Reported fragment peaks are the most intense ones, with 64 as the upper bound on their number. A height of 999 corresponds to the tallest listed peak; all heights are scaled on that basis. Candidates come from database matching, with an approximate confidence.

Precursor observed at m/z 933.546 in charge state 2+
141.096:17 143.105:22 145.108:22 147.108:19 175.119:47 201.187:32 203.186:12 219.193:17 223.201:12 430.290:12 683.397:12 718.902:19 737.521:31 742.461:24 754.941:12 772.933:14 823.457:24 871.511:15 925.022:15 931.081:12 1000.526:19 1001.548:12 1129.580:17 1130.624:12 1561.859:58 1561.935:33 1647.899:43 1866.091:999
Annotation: 175.119 is y1, 742.461 is y7, 871.511 is y8, 1000.526 is y9, 1129.580 is y10, 737.521 is b1, 683.397 is b6^2, 718.902 is b7^2, 925.022 is precursor-17^2, 1866.091 is precursor
Proposed sequence: (+304.21)-K(+304.21)EEELQAALAR
Reliability: 0.90
Competing matches: nothing close
Elemental formula: C67[13C]14H140N22[15N]2O25; Calculated mass: 1865.0832 Da; Share of listed intensity explained: 76%; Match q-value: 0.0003; Precursor neutral mass: 1865.077 Da

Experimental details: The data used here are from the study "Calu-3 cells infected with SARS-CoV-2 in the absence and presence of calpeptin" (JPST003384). Sample source (organism): Homo sapiens. The sample: strain: Calu-3; material: cells. Protease for the digest: trypsin. Instrument: TripleTOF 5600.